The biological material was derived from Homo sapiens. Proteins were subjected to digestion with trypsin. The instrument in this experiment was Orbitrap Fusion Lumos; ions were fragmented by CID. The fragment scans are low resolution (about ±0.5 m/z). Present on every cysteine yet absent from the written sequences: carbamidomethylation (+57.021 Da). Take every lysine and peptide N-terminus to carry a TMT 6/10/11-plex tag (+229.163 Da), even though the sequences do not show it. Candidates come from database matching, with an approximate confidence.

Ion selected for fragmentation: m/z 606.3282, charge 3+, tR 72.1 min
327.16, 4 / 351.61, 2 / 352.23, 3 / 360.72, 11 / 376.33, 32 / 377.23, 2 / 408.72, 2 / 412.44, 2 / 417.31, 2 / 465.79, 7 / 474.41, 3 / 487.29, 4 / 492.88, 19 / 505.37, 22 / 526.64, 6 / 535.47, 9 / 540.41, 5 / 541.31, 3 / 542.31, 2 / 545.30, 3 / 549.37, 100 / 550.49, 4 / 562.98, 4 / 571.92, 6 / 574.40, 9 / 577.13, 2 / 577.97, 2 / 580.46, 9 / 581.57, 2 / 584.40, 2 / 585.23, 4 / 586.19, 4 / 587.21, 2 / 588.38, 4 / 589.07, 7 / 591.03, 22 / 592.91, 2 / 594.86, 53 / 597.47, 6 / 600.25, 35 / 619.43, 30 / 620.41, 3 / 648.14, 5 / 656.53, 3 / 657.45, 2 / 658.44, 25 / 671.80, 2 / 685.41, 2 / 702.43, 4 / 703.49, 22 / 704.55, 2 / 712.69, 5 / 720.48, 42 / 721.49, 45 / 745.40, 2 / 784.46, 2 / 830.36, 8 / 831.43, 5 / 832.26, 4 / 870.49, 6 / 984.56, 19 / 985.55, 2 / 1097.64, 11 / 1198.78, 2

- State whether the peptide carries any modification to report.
  None to report.

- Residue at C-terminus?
  That is lysine (K).

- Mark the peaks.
  376.33: y1 +K; 505.37: y2 +E; 619.43: y3 +N; 720.48: y4 +T; 360.72: y4++; 417.31: y5++ +I; 474.41: y6++ +N; 580.46: y8++ +PD; 545.30: b3 +EAD; 658.44: b4 +L; 870.49: b6 +PD; 984.56: b7 +N; 492.88: b7++; 1097.64: b8 +I; 549.37: b8++; 1198.78: b9 +T; 721.49: b11++ +NE; 702.43: y4-H2O; 703.49: y4-NH3; 591.03: b9-H2O++; 377.23: y1 M+1; 620.41: y3 M+1; 704.55: y4-NH3 M+1; 985.55: b7 M+1

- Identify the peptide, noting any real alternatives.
  EADLPDNITNEK
Estimated confidence: near certain